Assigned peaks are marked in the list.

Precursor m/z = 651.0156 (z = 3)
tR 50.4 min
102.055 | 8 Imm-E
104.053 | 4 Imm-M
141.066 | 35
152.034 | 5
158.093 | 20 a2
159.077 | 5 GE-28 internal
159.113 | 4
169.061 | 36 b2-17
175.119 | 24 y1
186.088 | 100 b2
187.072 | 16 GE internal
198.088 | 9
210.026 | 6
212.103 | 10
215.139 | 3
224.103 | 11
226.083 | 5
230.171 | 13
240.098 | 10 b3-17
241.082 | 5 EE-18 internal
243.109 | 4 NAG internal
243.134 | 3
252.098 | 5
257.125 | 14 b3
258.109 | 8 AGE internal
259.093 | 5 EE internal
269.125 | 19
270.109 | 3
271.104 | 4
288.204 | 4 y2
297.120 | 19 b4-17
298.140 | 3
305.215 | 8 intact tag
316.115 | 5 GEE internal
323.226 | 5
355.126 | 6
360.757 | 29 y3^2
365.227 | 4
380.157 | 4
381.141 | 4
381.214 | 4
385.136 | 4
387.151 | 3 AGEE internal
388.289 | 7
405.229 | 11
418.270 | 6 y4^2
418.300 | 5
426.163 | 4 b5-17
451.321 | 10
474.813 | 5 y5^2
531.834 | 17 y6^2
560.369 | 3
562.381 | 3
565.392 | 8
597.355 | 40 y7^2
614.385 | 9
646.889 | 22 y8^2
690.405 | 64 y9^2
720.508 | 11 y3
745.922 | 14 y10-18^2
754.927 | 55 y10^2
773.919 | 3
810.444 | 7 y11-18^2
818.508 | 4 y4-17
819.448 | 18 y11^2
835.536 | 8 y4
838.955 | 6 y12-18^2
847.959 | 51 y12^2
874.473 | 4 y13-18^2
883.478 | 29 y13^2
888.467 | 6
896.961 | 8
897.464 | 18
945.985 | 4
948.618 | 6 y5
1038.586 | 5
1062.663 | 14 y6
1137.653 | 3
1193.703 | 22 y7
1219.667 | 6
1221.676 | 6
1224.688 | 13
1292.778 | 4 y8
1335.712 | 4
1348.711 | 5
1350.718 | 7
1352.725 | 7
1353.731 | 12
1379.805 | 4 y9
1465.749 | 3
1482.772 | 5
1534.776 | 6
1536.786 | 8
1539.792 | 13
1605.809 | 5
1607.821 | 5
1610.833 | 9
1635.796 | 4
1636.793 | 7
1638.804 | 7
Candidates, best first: {"ANAGEESVMNLDK[TMTpro]LR": "99%"}
Mods: a TMTpro tag on K13; Monoisotopic mass: 1950.0165 Da; Intensity explained: 65%; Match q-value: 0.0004; Source protein: Succinate dehydrogenase [ubiquinone] flavoprotein subunit, mitochondrial (Sdha, Q8K2B3)

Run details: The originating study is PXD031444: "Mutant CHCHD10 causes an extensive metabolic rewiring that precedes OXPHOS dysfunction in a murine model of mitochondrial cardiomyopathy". Taxonomy: Mus musculus. Recorded for this sample: material: heart. Digestion of the proteins employed trypsin. Which instrument and fragmentation? Orbitrap Fusion Lumos and HCD.